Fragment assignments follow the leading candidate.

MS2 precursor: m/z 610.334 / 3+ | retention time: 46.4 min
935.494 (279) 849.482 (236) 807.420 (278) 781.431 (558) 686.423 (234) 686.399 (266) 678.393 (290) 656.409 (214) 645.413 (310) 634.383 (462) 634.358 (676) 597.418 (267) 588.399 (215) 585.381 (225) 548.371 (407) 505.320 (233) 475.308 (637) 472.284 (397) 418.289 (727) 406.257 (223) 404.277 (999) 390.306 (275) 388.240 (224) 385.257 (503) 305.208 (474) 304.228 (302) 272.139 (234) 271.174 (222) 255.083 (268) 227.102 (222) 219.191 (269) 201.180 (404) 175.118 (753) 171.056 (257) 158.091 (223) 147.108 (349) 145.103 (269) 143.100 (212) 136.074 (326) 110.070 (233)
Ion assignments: y1 +R 175.118 | y5 678.393 | y6 +E 807.420 | y7 +Q 935.494 | b1 +[iTRAQ8plex]-T 406.257 | b2 +V 505.320 | b3 +E 634.383 | b4 +F 781.431 | y1-NH3 158.091 | y2-NH3 272.139 | immonium Y 136.074 | intact tag 305.208
Top hit: [iTRAQ8plex]-TVEFLQEYIINR
How sure: 90%
Formula: C77[13C]7H133N20[15N]O24
Calculated monoisotopic mass: 1828.0038 Da
Bonds covered: 8 of 11
Taxon: Mus musculus
Residues the ladder does not order: Y8-N11

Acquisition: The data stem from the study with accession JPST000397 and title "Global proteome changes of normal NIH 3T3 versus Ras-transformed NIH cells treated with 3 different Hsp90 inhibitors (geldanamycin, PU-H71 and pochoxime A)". The sample is from Mus musculus. The sample: material: cultured fibroblast cells; time: 24 h treatment; medium: DMEM with 10% fetal bovine serum; mixed in run: normal NIH-3T3 and Ras-transformed NIH-3T3 cells treated with vehicle (DMSO), geldanamycin, PU-H71 or pochoxime A. Digestion: trypsin. Recorded on TripleTOF 5600.